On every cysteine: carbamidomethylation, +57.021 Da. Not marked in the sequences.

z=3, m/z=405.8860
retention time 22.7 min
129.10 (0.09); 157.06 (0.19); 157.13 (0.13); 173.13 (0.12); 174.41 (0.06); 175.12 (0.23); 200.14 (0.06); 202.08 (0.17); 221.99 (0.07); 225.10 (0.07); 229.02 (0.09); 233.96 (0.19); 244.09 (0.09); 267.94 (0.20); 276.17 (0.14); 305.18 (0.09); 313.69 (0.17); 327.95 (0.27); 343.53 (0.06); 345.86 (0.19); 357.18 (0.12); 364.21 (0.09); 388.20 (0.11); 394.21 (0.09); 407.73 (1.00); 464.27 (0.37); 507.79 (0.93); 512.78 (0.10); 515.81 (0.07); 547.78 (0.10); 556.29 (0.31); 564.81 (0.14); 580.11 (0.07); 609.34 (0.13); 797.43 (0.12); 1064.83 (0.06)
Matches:
* SNSLSTPRPTR - 99%
PTMs: none | Molecular formula: C49H86N18O18 | Calculated mass: 1214.6367 Da | Mass error: -0.5 ppm | Matched intensity: 60% | Bonds covered: 8 of 10 | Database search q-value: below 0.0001 | Protein: Centrosomal protein of 170 kDa protein B (CEP170B, Q9Y4F5) | Protein positions: 1112-1122 | Protein's organism: Homo sapiens | Order not fixed by the main ion series: P7-P9
Labelled peaks:
- 407.73: y7++
- 507.79: y9++
- 464.27: y8++
- 556.29: y10-NH3++
- 175.12: y1
- 313.69: y5++
- 202.08: b2
- 276.17: y2
- 564.81: y10++
- 609.34: y5-NH3
- 797.43: y7-NH3
- 364.21: y6++
- 305.18: y5-NH3++

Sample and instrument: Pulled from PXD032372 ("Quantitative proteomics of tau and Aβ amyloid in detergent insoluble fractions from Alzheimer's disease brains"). The origin of the sample is Homo sapiens. Recorded for this sample: material: frontal cortex; clinical group: Alzheimer's disease. Cleaved with trypsin. Spectra were recorded on Orbitrap Eclipse using HCD fragmentation.